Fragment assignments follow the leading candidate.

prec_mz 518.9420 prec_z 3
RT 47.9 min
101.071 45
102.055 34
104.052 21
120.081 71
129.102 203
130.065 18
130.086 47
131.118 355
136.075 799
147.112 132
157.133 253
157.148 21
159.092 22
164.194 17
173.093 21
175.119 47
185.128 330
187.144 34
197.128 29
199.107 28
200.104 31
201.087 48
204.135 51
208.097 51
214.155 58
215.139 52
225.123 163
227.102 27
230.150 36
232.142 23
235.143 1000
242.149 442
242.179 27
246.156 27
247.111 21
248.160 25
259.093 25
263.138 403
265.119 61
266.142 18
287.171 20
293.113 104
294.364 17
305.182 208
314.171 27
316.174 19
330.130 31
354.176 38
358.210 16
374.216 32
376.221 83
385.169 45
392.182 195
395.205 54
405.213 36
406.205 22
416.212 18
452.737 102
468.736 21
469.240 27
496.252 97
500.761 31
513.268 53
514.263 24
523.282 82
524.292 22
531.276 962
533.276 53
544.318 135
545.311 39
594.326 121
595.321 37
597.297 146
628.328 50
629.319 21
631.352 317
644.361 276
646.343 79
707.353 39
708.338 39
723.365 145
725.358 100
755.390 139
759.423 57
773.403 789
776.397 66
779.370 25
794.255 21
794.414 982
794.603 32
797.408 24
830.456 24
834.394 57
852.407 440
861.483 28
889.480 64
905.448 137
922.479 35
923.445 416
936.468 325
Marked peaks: 175.119 [y1], 232.142 [y2], 395.205 [y3], 496.252 [y4], 597.297 [y5], 725.358 [y6], 230.150 [b2], 159.092 [b3(2+)], 646.343 [b6], 759.423 [b7], 830.456 [b8], 707.353 [y6-H2O], 708.338 [y6-NH3], 354.176 [y6-H2O(2+)], 779.370 [y7-NH3], 208.097 [b4-NH3(2+)], 628.328 [b6-H2O], 629.319 [b6-NH3], 513.268 [parent-NH3(3+)], 101.071 [imm Q], 136.075 [imm Y]
Best hit: TKSDLTLAQTTYGR, probability 90%
Elemental formula: C66H111N19O24
Calculated mass: 1553.8049 Da
Mass error: -0.5 ppm
Cleavages seen: 10 of 13
Order not shown by the fragments: T1-K2, D4-T6
Apparently also in the isolation window: VYEIPEGTK, 2+, precursor 518.27. Ions: 147.112 [y1], 248.160 [y2], 263.138 [b2], 305.182 [y3], 392.182 [b3], 531.276 [y5], 644.361 [y6], 773.403 [y7], 936.468 [y8]

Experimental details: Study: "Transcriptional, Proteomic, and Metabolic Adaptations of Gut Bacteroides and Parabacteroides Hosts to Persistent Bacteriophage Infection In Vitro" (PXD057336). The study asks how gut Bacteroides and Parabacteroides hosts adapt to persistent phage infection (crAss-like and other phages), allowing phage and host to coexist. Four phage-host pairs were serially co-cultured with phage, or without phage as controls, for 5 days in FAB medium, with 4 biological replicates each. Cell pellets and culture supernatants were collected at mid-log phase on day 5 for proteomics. Protease for the digest: trypsin. The peptide ions were fragmented by HCD; the mass spectrometer was Orbitrap Exploris 480.